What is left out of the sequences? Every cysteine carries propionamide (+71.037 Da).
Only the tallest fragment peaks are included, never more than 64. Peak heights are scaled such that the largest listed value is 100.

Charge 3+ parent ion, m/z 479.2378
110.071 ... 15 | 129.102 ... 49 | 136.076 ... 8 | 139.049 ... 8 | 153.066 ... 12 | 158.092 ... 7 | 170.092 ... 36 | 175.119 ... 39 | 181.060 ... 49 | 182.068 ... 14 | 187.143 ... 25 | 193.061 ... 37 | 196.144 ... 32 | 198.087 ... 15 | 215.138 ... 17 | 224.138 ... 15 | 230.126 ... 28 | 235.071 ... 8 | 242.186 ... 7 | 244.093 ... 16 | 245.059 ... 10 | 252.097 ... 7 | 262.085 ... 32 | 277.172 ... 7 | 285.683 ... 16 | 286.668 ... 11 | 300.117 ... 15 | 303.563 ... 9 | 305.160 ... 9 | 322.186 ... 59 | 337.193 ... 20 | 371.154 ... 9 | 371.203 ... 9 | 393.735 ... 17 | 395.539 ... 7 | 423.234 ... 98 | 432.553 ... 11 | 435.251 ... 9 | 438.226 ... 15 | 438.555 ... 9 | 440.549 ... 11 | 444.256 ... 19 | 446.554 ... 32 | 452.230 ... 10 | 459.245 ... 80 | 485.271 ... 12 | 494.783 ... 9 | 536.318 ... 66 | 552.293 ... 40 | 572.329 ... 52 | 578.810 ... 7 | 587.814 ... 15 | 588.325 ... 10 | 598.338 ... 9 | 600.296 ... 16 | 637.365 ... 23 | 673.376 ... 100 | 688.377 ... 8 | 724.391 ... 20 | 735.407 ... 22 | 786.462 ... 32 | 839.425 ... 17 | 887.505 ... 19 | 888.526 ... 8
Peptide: NM[Oxidation]ADTTLTLHFR
Match probability: 0.99
Not ruled out: n/a
Elemental formula: C61H98N18O20S | Calculated monoisotopic mass: 1434.6925 Da | Share of listed intensity explained: 47% | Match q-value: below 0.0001 | Observed mass: 1434.692 Da | Order not shown by the fragments: N1-M2
Peak labels: y1 +R (175.119), y2 +F (322.186), y3 +H (459.245), y3²⁺ (230.126), y4 +L (572.329), y4²⁺ (286.668), y5 +T (673.376), y5²⁺ (337.193), y6 +L (786.462), y6²⁺ (393.735), y7 +T (887.505), y7²⁺ (444.256), y8²⁺ +T (494.783), y9²⁺ +D (552.293), y10²⁺ +A (587.814), b2 +NM[Oxidation] (262.085), y1-NH3 (158.092), y2-NH3 (305.160), y7-H2O²⁺ (435.251), y10-H2O²⁺ (578.810), b2-CH4SO (198.087), b2-NH3 (245.059), internal-TL-CO (187.143), internal-TL (215.138), imm H (110.071)
Probably co-isolated: IKNEIDSTLTFR, 3+, precursor 479.60. Ions: b2 (242.186), y3 (423.234), b4 (485.271), y4 (536.318), y5 (637.365), y7 (839.425)

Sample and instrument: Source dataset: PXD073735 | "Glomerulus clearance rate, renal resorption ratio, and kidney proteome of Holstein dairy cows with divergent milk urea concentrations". Sample source (organism): Bos taurus. Experimental condition: strain: German Holstein; material: kidney cortex and medulla; medium: total mixed ration, 15% crude protein. The peptides come from proteins digested with trypsin. The instrument used was Q Exactive HF.